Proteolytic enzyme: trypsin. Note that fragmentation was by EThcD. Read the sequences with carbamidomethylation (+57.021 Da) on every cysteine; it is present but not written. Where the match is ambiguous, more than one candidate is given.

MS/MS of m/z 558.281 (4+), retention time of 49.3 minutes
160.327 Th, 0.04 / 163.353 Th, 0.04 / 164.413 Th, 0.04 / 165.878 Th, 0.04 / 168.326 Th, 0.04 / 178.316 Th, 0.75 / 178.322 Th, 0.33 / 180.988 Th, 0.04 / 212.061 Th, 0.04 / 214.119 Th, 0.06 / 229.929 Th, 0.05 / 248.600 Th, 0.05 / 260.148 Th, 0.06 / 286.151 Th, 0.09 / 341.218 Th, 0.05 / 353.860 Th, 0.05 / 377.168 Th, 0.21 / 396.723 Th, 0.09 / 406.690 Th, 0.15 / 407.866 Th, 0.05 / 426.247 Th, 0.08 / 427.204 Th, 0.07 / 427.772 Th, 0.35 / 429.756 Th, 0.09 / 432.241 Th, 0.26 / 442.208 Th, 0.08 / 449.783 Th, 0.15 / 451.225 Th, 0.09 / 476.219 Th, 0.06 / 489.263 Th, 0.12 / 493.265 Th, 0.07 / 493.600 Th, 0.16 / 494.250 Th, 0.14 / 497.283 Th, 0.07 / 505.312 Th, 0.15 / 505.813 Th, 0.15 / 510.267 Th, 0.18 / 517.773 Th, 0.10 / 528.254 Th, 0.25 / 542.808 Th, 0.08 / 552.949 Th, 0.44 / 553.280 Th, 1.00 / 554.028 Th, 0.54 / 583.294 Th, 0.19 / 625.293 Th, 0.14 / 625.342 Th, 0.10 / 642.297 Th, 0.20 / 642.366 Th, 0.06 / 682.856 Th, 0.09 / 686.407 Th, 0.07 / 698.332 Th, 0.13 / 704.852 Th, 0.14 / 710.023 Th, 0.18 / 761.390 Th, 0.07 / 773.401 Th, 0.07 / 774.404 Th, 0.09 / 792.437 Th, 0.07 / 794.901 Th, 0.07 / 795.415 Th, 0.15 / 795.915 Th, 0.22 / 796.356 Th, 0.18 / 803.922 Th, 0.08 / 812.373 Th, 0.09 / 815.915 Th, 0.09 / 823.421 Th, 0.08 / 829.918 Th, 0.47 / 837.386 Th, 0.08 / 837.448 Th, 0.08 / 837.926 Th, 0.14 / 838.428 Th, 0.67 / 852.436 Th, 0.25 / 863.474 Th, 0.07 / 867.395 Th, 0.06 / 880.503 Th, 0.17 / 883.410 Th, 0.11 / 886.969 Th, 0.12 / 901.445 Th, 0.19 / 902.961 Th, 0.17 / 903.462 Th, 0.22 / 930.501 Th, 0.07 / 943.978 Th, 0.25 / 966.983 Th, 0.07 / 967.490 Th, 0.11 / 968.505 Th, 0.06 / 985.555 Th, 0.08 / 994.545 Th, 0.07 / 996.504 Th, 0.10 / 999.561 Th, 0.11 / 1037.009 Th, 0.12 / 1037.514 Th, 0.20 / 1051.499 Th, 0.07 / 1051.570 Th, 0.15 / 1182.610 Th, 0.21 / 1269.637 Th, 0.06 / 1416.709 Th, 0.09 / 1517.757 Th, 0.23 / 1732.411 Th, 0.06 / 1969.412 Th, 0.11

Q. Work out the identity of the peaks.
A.
* 476.219 = y4
* 967.490 = y9
* 493.265 = y14+++
* 823.421 = z7
* 682.856 = z13++
* 795.415 = z15++
* 852.436 = z16++
* 902.961 = z17++
* 966.983 = z18++
* 377.168 = b7++
* 427.204 = c4
* 528.254 = c5
* 642.297 = c6
* 867.395 = c8
* 704.852 = c14++
* 761.390 = c15++
* 829.918 = c16++
* 943.978 = c18++
* 1037.009 = c20++
* 794.901 = y15-NH3++
* 554.028 = precursor-NH3++++
* 795.915 = z15++ isotope
* 903.462 = z17++ isotope
* 1037.514 = c20++ isotope

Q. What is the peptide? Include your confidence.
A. {"SHGQTNQPTLQAAGLHLDEGR": "99%"}

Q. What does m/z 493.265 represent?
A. The annotation at m/z 493.265 is y14+++, which stands for the last 14 residues (PTLQAAGLHLDEGR), charge 3+.

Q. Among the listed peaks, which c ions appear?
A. c4, c5, c6, c8, c14, c15, c16, c18 and c20.